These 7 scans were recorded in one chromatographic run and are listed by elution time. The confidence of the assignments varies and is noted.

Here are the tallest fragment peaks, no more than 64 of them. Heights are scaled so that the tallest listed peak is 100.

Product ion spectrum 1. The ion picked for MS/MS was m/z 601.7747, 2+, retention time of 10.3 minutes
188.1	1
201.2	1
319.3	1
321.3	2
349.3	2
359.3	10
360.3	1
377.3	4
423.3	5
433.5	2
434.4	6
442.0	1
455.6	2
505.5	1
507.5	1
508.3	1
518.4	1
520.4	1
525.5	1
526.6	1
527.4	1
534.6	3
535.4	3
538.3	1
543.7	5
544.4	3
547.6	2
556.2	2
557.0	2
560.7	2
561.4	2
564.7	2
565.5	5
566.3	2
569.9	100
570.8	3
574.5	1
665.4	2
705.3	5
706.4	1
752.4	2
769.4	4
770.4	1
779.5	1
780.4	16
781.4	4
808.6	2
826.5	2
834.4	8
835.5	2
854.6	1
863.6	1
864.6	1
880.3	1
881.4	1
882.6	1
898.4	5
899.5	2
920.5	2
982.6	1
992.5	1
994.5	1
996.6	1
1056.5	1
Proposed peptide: (+304.21)-EC(+57.02)ADM(+15.99)TR
Posterior probability: 85%
Other possibilities: none in contention
Chemical formula: C39[13C]7H79N14[15N]O18S2 | Explained intensity: 14% | Bond coverage: 2 of 6 | Residues whose order the peaks leave open: C2-D4, M5-R7
Ion assignments:
188.1	1	n/a
201.2	1	n/a
319.3	1	n/a
321.3	2	n/a
349.3	2	n/a
359.3	10	n/a
360.3	1	n/a
377.3	4	n/a
423.3	5	y3
433.5	2	n/a
434.4	6	b1
442.0	1	n/a
455.6	2	n/a
505.5	1	n/a
507.5	1	n/a
508.3	1	n/a
518.4	1	n/a
520.4	1	n/a
525.5	1	n/a
526.6	1	n/a
527.4	1	n/a
534.6	3	n/a
535.4	3	n/a
538.3	1	n/a
543.7	5	n/a
544.4	3	n/a
547.6	2	n/a
556.2	2	n/a
557.0	2	n/a
560.7	2	n/a
561.4	2	n/a
564.7	2	n/a
565.5	5	n/a
566.3	2	n/a
569.9	100	n/a
570.8	3	n/a
574.5	1	n/a
665.4	2	n/a
705.3	5	n/a
706.4	1	n/a
752.4	2	n/a
769.4	4	y6
770.4	1	y6 isotope
779.5	1	n/a
780.4	16	b4
781.4	4	b4 isotope
808.6	2	n/a
826.5	2	n/a
834.4	8	n/a
835.5	2	n/a
854.6	1	n/a
863.6	1	n/a
864.6	1	n/a
880.3	1	n/a
881.4	1	n/a
882.6	1	n/a
898.4	5	n/a
899.5	2	n/a
920.5	2	n/a
982.6	1	n/a
992.5	1	n/a
994.5	1	n/a
996.6	1	n/a
1056.5	1	n/a

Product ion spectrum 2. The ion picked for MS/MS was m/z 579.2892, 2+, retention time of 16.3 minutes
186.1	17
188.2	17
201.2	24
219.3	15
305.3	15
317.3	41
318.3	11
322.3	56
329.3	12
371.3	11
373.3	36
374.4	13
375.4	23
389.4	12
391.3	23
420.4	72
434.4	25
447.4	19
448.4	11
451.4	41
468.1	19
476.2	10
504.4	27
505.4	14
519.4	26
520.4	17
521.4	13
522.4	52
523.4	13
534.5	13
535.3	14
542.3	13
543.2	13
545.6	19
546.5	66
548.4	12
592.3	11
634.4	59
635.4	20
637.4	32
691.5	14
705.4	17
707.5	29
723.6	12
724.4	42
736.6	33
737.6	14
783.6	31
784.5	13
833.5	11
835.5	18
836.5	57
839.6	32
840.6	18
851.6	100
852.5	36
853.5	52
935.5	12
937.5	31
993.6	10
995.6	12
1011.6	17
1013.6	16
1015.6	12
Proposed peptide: (+304.21)-ESGEEFR
Posterior probability: 80%
Other possibilities: none in contention
Ion assignments:
186.1	17	n/a
188.2	17	n/a
201.2	24	n/a
219.3	15	n/a
305.3	15	y2-NH3
317.3	41	n/a
318.3	11	n/a
322.3	56	y2
329.3	12	n/a
371.3	11	n/a
373.3	36	n/a
374.4	13	n/a
375.4	23	n/a
389.4	12	n/a
391.3	23	n/a
420.4	72	n/a
434.4	25	b1
447.4	19	n/a
448.4	11	n/a
451.4	41	y3
468.1	19	n/a
476.2	10	n/a
504.4	27	n/a
505.4	14	n/a
519.4	26	n/a
520.4	17	n/a
521.4	13	b2
522.4	52	n/a
523.4	13	n/a
534.5	13	n/a
535.3	14	n/a
542.3	13	n/a
543.2	13	n/a
545.6	19	n/a
546.5	66	n/a
548.4	12	n/a
592.3	11	n/a
634.4	59	n/a
635.4	20	n/a
637.4	32	y5
691.5	14	n/a
705.4	17	n/a
707.5	29	b4
723.6	12	n/a
724.4	42	y6
736.6	33	n/a
737.6	14	n/a
783.6	31	n/a
784.5	13	n/a
833.5	11	n/a
835.5	18	n/a
836.5	57	b5
839.6	32	n/a
840.6	18	n/a
851.6	100	n/a
852.5	36	n/a
853.5	52	n/a
935.5	12	n/a
937.5	31	n/a
993.6	10	n/a
995.6	12	n/a
1011.6	17	n/a
1013.6	16	n/a
1015.6	12	n/a

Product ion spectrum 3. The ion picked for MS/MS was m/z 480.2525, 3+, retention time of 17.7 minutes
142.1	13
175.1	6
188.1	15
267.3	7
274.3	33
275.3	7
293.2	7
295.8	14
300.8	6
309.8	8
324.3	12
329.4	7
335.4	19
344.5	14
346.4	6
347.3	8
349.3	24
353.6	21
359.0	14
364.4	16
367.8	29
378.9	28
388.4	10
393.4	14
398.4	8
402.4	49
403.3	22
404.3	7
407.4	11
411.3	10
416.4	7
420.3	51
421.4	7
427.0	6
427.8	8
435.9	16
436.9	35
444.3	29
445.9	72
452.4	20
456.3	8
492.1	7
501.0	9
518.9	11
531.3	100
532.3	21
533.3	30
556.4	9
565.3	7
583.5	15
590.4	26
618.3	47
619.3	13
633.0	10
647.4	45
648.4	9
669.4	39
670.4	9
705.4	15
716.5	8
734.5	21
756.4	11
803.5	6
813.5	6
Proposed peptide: (+304.21)-DLGGSSSGAEVR
Posterior probability: 99%
Other possibilities: none in contention
Chemical formula: C51[13C]7H99N18[15N]O23 | Explained intensity: 56% | Bond coverage: 10 of 11 | Residues whose order the peaks leave open: G8-A9
Ion assignments:
142.1	13	n/a
175.1	6	y1
188.1	15	n/a
267.3	7	n/a
274.3	33	y2
275.3	7	n/a
293.2	7	n/a
295.8	14	n/a
300.8	6	y6-H2O++
309.8	8	y6++
324.3	12	n/a
329.4	7	n/a
335.4	19	n/a
344.5	14	n/a
346.4	6	n/a
347.3	8	n/a
349.3	24	n/a
353.6	21	n/a
359.0	14	n/a
364.4	16	n/a
367.8	29	n/a
378.9	28	n/a
388.4	10	n/a
393.4	14	n/a
398.4	8	n/a
402.4	49	b6-H2O++
403.3	22	y3
404.3	7	y3 isotope
407.4	11	n/a
411.3	10	b6++
416.4	7	y9-H2O++
420.3	51	b1
421.4	7	b1 isotope
427.0	6	n/a
427.8	8	n/a
435.9	16	n/a
436.9	35	n/a
444.3	29	n/a
445.9	72	b7-H2O++
452.4	20	n/a
456.3	8	y4-H2O
492.1	7	n/a
501.0	9	n/a
518.9	11	b9++
531.3	100	y5
532.3	21	y5 isotope
533.3	30	b2
556.4	9	n/a
565.3	7	n/a
583.5	15	b10++
590.4	26	b3
618.3	47	y6
619.3	13	y6 isotope
633.0	10	b11++
647.4	45	b4
648.4	9	b4 isotope
669.4	39	n/a
670.4	9	n/a
705.4	15	y7
716.5	8	b5-H2O
734.5	21	b5
756.4	11	n/a
803.5	6	b6-H2O
813.5	6	n/a

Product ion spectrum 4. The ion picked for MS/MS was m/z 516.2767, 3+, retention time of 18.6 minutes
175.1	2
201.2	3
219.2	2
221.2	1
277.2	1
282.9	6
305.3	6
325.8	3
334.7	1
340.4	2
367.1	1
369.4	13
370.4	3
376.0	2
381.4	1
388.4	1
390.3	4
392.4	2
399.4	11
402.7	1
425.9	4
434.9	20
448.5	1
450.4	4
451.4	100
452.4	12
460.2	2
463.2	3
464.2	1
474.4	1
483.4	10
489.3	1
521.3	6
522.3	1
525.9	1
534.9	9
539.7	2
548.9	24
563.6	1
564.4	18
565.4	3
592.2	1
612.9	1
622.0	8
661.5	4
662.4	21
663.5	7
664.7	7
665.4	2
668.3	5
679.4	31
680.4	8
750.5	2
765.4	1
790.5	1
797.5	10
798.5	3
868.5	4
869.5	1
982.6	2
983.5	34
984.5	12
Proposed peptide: (+304.21)-SEM(+15.99)EADIK(+304.21)
Posterior probability: 99%
Other possibilities: none in contention
Chemical formula: C51[13C]14H111N15[15N]2O23S | Explained intensity: 80% | Bond coverage: 7 of 7 | Residues whose order the peaks leave open: none
Ion assignments:
175.1	2	n/a
201.2	3	n/a
219.2	2	n/a
221.2	1	n/a
277.2	1	n/a
282.9	6	y2++
305.3	6	n/a
325.8	3	n/a
334.7	1	n/a
340.4	2	n/a
367.1	1	n/a
369.4	13	n/a
370.4	3	n/a
376.0	2	y4++
381.4	1	n/a
388.4	1	n/a
390.3	4	b4-H2O++
392.4	2	b1
399.4	11	b4++
402.7	1	n/a
425.9	4	b5-H2O++
434.9	20	b5++
448.5	1	n/a
450.4	4	n/a
451.4	100	y1
452.4	12	y1 isotope
460.2	2	n/a
463.2	3	n/a
464.2	1	n/a
474.4	1	n/a
483.4	10	b6-H2O++
489.3	1	n/a
521.3	6	b2
522.3	1	b2 isotope
525.9	1	n/a
534.9	9	n/a
539.7	2	n/a
548.9	24	b7++
563.6	1	n/a
564.4	18	y2
565.4	3	y2 isotope
592.2	1	n/a
612.9	1	n/a
622.0	8	n/a
661.5	4	y3-H2O
662.4	21	y3-NH3
663.5	7	y3-NH3 isotope
664.7	7	n/a
665.4	2	n/a
668.3	5	b3
679.4	31	y3
680.4	8	y3 isotope
750.5	2	y4
765.4	1	n/a
790.5	1	n/a
797.5	10	b4
798.5	3	b4 isotope
868.5	4	b5
869.5	1	b5 isotope
982.6	2	n/a
983.5	34	b6
984.5	12	b6 isotope

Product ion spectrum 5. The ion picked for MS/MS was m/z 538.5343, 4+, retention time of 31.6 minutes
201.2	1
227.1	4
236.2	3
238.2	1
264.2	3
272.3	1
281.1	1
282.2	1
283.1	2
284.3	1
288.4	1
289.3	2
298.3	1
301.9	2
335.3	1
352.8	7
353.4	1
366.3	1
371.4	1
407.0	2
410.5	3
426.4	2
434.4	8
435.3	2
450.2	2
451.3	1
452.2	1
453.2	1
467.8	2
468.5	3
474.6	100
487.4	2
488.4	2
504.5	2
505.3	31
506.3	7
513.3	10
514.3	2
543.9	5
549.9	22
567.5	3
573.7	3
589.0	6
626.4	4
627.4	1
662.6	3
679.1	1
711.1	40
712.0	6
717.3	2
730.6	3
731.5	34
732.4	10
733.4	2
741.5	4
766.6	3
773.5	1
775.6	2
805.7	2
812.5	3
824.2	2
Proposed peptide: (+304.21)-EAPEPM(+15.99)ELDDPK(+304.21)R
Posterior probability: 99%
Other possibilities: none in contention
Chemical formula: C78[13C]14H151N23[15N]2O31S | Explained intensity: 71% | Bond coverage: 7 of 12 | Residues whose order the peaks leave open: P3-E4, E7-D9, P11-R13
Ion assignments:
201.2	1	n/a
227.1	4	n/a
236.2	3	n/a
238.2	1	n/a
264.2	3	n/a
272.3	1	n/a
281.1	1	n/a
282.2	1	n/a
283.1	2	n/a
284.3	1	n/a
288.4	1	n/a
289.3	2	n/a
298.3	1	n/a
301.9	2	n/a
335.3	1	n/a
352.8	7	y3++
353.4	1	n/a
366.3	1	n/a
371.4	1	n/a
407.0	2	n/a
410.5	3	y4++
426.4	2	n/a
434.4	8	b1
435.3	2	b1 isotope
450.2	2	n/a
451.3	1	n/a
452.2	1	n/a
453.2	1	n/a
467.8	2	n/a
468.5	3	n/a
474.6	100	y9+++
487.4	2	n/a
488.4	2	n/a
504.5	2	n/a
505.3	31	b2
506.3	7	b2 isotope
513.3	10	n/a
514.3	2	n/a
543.9	5	n/a
549.9	22	y11+++
567.5	3	n/a
573.7	3	n/a
589.0	6	y7++
626.4	4	n/a
627.4	1	n/a
662.6	3	y8++
679.1	1	n/a
711.1	40	y9++
712.0	6	n/a
717.3	2	n/a
730.6	3	n/a
731.5	34	b4
732.4	10	b4 isotope
733.4	2	n/a
741.5	4	n/a
766.6	3	n/a
773.5	1	n/a
775.6	2	n/a
805.7	2	n/a
812.5	3	n/a
824.2	2	n/a

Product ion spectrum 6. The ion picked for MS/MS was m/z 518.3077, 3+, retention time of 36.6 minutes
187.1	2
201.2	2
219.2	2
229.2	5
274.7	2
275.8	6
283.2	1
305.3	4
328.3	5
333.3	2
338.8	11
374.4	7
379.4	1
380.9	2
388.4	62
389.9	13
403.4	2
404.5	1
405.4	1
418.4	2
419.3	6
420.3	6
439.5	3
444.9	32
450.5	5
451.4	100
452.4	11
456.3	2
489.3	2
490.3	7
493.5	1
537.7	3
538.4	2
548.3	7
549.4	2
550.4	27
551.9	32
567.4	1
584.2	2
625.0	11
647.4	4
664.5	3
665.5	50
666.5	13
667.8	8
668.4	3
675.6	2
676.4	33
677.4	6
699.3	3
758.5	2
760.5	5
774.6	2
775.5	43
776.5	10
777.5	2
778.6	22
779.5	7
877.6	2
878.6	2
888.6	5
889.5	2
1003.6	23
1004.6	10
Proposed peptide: (+304.21)-DQQVLDVK(+304.21)
Posterior probability: 99%
Other possibilities: none in contention
Chemical formula: C54[13C]14H117N17[15N]2O21 | Explained intensity: 83% | Bond coverage: 7 of 7 | Residues whose order the peaks leave open: none
Ion assignments:
187.1	2	n/a
201.2	2	n/a
219.2	2	n/a
229.2	5	n/a
274.7	2	n/a
275.8	6	y2++
283.2	1	n/a
305.3	4	n/a
328.3	5	n/a
333.3	2	n/a
338.8	11	b3++
374.4	7	n/a
379.4	1	n/a
380.9	2	y4-H2O++
388.4	62	b4++
389.9	13	y4++
403.4	2	n/a
404.5	1	n/a
405.4	1	n/a
418.4	2	n/a
419.3	6	n/a
420.3	6	b1
439.5	3	y5++
444.9	32	b5++
450.5	5	n/a
451.4	100	y1
452.4	11	y1 isotope
456.3	2	n/a
489.3	2	n/a
490.3	7	n/a
493.5	1	n/a
537.7	3	n/a
538.4	2	n/a
548.3	7	b2
549.4	2	b2 isotope
550.4	27	y2
551.9	32	b7++
567.4	1	n/a
584.2	2	n/a
625.0	11	n/a
647.4	4	y3-H2O
664.5	3	n/a
665.5	50	y3
666.5	13	y3 isotope
667.8	8	n/a
668.4	3	n/a
675.6	2	n/a
676.4	33	b3
677.4	6	b3 isotope
699.3	3	n/a
758.5	2	n/a
760.5	5	y4-H2O
774.6	2	n/a
775.5	43	b4
776.5	10	b4 isotope
777.5	2	n/a
778.6	22	y4
779.5	7	y4 isotope
877.6	2	n/a
878.6	2	n/a
888.6	5	b5
889.5	2	b5 isotope
1003.6	23	b6
1004.6	10	b6 isotope

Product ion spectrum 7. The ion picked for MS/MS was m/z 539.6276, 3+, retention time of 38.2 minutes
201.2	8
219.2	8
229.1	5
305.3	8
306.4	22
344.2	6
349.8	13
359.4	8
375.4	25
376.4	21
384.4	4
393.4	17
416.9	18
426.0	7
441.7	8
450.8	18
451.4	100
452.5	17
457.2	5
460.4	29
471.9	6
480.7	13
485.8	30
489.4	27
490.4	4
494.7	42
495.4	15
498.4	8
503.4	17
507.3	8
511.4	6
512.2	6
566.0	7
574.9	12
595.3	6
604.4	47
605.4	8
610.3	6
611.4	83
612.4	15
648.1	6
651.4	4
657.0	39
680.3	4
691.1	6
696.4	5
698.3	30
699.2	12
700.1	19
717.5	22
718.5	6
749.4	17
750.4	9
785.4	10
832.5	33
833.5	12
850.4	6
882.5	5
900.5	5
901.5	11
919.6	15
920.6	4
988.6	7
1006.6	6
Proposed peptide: (+304.21)-ALDLDSSC(+57.02)K(+304.21)
Posterior probability: 99%
Other possibilities: none in contention
Chemical formula: C54[13C]14H117N17[15N]2O23S | Explained intensity: 68% | Bond coverage: 7 of 8 | Residues whose order the peaks leave open: A1-L2
Ion assignments:
201.2	8	n/a
219.2	8	n/a
229.1	5	n/a
305.3	8	n/a
306.4	22	y2++
344.2	6	n/a
349.8	13	y3++
359.4	8	b4++
375.4	25	n/a
376.4	21	n/a
384.4	4	n/a
393.4	17	y4++
416.9	18	b5++
426.0	7	n/a
441.7	8	y5-H2O++
450.8	18	y5++
451.4	100	y1
452.5	17	y1 isotope
457.2	5	n/a
460.4	29	b6++
471.9	6	n/a
480.7	13	n/a
485.8	30	n/a
489.4	27	b2
490.4	4	b2 isotope
494.7	42	b7-H2O++
495.4	15	n/a
498.4	8	y6-H2O++
503.4	17	n/a
507.3	8	y6++
511.4	6	n/a
512.2	6	n/a
566.0	7	n/a
574.9	12	b8-H2O++
595.3	6	n/a
604.4	47	b3
605.4	8	b3 isotope
610.3	6	n/a
611.4	83	y2
612.4	15	y2 isotope
648.1	6	n/a
651.4	4	n/a
657.0	39	n/a
680.3	4	y3-H2O
691.1	6	n/a
696.4	5	n/a
698.3	30	y3
699.2	12	y3 isotope
700.1	19	n/a
717.5	22	b4
718.5	6	b4 isotope
749.4	17	n/a
750.4	9	n/a
785.4	10	y4
832.5	33	b5
833.5	12	b5 isotope
850.4	6	n/a
882.5	5	y5-H2O
900.5	5	y5
901.5	11	b6-H2O
919.6	15	b6
920.6	4	b6 isotope
988.6	7	b7-H2O
1006.6	6	b7

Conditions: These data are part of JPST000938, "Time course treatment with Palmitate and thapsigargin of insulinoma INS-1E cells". Sample organism: Rattus rattus. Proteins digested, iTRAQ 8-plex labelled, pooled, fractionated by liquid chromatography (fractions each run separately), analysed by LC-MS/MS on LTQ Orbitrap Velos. Sample conditions: material: INS-1E insulinoma cells; strain: INS-1E. The peptides come from proteins digested with trypsin. Tandem mass spectra were obtained on LTQ Orbitrap Velos by means of CID fragmentation. Fragments were measured at unit resolution, so match them within 0.5 m/z.